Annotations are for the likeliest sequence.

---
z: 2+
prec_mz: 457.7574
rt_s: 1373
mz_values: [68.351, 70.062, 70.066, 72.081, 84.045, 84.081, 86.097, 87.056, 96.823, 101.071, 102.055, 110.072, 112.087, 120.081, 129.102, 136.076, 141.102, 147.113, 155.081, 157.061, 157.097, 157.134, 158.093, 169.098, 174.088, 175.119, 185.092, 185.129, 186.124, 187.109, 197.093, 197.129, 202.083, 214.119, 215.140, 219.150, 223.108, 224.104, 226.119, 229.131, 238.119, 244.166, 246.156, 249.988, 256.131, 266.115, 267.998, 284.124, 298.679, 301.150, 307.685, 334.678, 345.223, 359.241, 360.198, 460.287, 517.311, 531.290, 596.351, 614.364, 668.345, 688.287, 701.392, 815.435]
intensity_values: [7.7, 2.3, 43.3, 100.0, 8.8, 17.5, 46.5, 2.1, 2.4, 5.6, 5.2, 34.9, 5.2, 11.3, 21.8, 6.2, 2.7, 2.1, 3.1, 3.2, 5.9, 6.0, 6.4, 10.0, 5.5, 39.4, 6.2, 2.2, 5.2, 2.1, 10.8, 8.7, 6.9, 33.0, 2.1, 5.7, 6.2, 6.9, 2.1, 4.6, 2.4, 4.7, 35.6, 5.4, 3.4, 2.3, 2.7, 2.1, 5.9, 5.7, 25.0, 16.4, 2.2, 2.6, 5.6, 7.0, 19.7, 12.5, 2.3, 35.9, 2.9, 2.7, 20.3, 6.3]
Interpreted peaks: P immonium at 70.066, V immonium at 72.081, L/I immonium at 86.097, N immonium at 87.056, R-NH3 immonium at 112.087, int PG at 155.081, int SP-CO at 157.097, int LA-CO at 157.134, y1-NH3 at 158.093, int NS-CO at 174.088, y1 at 175.119, int SP at 185.092, int LA at 185.129, a2 at 186.124, b2-NH3 at 197.093, int TL-H2O at 197.129, int NS at 202.083, b2 at 214.119, int TL at 215.140, y2-NH3 at 229.131, int PGT-H2O at 238.119, y2 at 246.156, int PGT at 256.131, b3-NH3 at 284.124, y6-H2O 2+ at 298.679, b3 at 301.150, y6 2+ at 307.685, y3 at 359.241, y4 at 460.287, y5 at 517.311, y6-H2O at 596.351, y6 at 614.364, y7 at 701.392, y8 at 815.435
Top hit: VNSPGTLAR
Confidence: very high, 99%
Theoretical neutral mass: 913.4981 Da; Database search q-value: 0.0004; Protein match: Smoothelin (SMTN, P53814); Protein positions: 512-520; Observed mass: 913.500 Da; Residues the ladder does not order: none

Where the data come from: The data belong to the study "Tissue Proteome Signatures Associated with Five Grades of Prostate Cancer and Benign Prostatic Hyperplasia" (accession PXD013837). This one is from Homo sapiens. Sample details: material: prostate tissue; clinical group: benign prostatic hyperplasia. The proteins were cleaved with trypsin. Precursors were fragmented using HCD; instrument: Q Exactive.